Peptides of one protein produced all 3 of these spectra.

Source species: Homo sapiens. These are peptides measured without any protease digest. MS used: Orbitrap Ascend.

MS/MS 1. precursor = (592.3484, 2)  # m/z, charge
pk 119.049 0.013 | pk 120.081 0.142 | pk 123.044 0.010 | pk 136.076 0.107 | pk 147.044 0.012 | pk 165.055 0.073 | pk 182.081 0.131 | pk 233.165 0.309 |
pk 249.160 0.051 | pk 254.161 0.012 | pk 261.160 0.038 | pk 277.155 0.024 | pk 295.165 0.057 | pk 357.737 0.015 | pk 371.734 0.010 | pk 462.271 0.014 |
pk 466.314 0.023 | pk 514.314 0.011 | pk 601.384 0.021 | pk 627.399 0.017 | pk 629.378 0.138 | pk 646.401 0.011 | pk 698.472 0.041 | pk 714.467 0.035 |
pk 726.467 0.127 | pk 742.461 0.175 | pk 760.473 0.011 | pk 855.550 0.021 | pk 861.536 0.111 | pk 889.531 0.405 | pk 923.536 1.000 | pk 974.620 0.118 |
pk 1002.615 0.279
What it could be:
1. FIPRLVYLY	high
Peak labels: 923.536 -> y7, 889.531 -> b7, 233.165 -> a2, 1002.615 -> b8, 742.461 -> int PRLVYL, 120.081 -> Imm-F, 629.378 -> int PRLVY, 182.081 -> y1, 726.467 -> b6, 974.620 -> a8, 861.536 -> a7, 136.076 -> Imm-Y, 295.165 -> y2, 698.472 -> a6, 261.160 -> b2, 277.155 -> y2-18, 466.314 -> int PRLV, 627.399 -> b5, 462.271 -> y7^2+, 254.161 -> int PR, 514.314 -> b4

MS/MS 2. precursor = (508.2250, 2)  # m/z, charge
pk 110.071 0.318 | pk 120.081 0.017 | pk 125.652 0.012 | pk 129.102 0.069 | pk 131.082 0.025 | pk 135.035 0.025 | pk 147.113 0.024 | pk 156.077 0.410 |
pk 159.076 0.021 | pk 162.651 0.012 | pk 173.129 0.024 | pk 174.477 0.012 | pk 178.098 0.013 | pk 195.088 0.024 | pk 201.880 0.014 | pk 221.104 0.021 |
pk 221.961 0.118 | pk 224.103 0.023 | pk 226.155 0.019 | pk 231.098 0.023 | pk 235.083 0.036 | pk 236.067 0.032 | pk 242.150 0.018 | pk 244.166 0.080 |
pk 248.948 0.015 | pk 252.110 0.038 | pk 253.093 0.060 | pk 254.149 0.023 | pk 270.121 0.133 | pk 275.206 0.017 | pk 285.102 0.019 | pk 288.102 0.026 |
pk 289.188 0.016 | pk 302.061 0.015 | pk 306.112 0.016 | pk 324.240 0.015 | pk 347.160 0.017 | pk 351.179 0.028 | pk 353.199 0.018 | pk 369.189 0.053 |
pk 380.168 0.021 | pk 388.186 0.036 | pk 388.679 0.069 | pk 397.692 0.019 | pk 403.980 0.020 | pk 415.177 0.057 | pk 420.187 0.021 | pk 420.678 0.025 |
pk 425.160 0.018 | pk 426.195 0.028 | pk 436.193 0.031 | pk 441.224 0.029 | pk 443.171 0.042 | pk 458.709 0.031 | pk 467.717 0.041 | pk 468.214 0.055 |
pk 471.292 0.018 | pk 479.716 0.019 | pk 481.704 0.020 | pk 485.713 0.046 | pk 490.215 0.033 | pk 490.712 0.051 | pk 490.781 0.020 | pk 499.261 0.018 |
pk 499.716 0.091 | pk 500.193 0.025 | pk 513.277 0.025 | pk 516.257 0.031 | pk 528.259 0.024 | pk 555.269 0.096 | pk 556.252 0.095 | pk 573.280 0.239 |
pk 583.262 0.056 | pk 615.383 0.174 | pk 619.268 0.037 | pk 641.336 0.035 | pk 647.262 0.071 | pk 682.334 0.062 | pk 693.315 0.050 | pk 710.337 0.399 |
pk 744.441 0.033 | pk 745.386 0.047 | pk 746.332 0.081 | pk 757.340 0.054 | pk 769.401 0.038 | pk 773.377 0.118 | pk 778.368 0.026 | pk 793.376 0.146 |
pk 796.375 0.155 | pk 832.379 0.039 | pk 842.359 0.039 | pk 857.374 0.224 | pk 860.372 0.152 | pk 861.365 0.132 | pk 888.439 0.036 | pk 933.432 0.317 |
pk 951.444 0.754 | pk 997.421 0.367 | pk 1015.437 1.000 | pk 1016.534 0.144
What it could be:
1. GTM[Oxidation]HGFVNH	high
Peak labels: 1015.437 -> precursor, 156.077 -> y1, 710.337 -> y6, 110.071 -> Imm-H, 573.280 -> y5, 857.374 -> y7, 796.375 -> b8-64, 860.372 -> b8, 793.376 -> y7-64, 270.121 -> y2, 556.252 -> y5-17, 499.716 -> precursor-17^2+, 746.332 -> b7, 647.262 -> b6, 682.334 -> b7-64, 253.093 -> y2-17, 415.177 -> a4, 583.262 -> b6-64, 369.189 -> y3, 693.315 -> y6-17, 443.171 -> b4, 832.379 -> a8, 842.359 -> b8-18, 252.110 -> y2-18, 619.268 -> a6, 436.193 -> b5-64, 516.257 -> y4, 441.224 -> int HGFV, 351.179 -> y3-18, 288.102 -> b3-18, 131.082 -> a2, 420.678 -> y7-17^2+, 500.193 -> b5, 159.076 -> b2, 479.716 -> y8^2+, 425.160 -> b4-18, 347.160 -> y6-17^2+, 120.081 -> Imm-F, 306.112 -> b3

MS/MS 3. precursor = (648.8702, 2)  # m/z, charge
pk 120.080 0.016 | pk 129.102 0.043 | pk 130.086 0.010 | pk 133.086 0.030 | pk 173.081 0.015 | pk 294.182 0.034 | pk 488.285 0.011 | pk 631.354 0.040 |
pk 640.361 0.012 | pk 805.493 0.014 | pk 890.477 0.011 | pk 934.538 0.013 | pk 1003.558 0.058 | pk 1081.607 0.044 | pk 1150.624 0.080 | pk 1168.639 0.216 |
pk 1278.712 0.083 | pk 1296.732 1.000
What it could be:
1. KSFEERLIFK	high
Peak labels: 1296.732 -> precursor, 1168.639 -> y9, 1150.624 -> b9, 1003.558 -> b8, 1081.607 -> y8, 129.102 -> y1-18, 294.182 -> y2, 120.080 -> Imm-F, 805.493 -> y6, 934.538 -> y7, 640.361 -> precursor-17^2+, 890.477 -> b7, 130.086 -> y1-17

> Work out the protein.
Anoctamin-1 (ANO1, Q5XXA6).

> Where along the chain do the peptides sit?
KSFEERLIFK (600-609), FIPRLVYLY (811-819), GTMHGFVNH (825-833).

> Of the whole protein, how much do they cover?
28 out of 986 residues (3%).